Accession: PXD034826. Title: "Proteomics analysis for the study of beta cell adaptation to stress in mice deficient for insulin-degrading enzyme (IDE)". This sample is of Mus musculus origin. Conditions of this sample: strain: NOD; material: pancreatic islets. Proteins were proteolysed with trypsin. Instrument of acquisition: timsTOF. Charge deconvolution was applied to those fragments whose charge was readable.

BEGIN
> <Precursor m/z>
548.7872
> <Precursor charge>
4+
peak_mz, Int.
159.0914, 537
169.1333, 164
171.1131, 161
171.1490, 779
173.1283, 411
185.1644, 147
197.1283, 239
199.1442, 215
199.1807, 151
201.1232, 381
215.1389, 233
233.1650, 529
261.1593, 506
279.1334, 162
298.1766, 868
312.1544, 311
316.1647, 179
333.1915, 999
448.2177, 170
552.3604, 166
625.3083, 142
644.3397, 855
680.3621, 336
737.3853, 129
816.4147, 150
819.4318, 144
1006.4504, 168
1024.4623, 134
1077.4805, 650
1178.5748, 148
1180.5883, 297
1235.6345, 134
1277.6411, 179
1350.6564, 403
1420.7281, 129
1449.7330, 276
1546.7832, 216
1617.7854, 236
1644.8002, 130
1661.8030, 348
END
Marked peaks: 333.1915 (y2), 298.1766 (internal-TPV), 644.3397 (y5), 171.1490 (a2), 159.0914 (immonium W), 312.1544 (internal-PVD), 1180.5883 (b11), 199.1442 (b2), 1277.6411 (b12), 316.1647 (y2-NH3), 448.2177 (y3)
Putative peptide: VVDSLQLTGTKPVATPVDWK plus a calcium ion in place of two protons (+37.947 Da), site not determined
How sure: low, 40%
Neutral mass: 2191.120 Da